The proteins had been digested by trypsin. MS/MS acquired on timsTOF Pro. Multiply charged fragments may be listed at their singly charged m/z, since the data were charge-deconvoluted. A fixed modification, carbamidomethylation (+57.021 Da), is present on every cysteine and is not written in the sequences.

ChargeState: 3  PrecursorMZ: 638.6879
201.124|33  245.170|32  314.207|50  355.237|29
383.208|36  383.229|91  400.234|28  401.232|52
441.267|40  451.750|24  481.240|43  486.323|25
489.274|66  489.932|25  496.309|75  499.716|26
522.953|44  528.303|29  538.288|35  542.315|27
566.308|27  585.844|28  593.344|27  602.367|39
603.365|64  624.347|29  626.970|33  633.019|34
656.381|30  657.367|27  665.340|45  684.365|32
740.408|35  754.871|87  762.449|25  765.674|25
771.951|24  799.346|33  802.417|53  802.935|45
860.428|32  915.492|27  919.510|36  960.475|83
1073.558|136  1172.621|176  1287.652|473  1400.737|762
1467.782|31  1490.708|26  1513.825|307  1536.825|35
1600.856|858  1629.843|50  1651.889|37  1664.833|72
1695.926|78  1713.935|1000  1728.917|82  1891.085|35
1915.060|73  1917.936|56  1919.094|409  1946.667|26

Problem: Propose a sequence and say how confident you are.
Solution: SLLSILDVITGHQHPQR - confident, 99%

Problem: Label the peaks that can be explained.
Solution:
201.124	b(2)
314.207	b(3)
383.208	y(3)-NH3
383.229	b(4)-H2O
400.234	y(3)
441.267	internal ILDV
496.309	b(5)-H2O
633.019	p-NH3^3
665.340	y(5)
802.417	y(6)
960.475	y(8)
1073.558	y(9)
1172.621	y(10)
1287.652	y(11)
1400.737	y(12)
1513.825	y(13)
1600.856	y(14)
1695.926	y(15)-H2O
1713.935	y(15)

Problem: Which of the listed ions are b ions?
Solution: b2 and b3.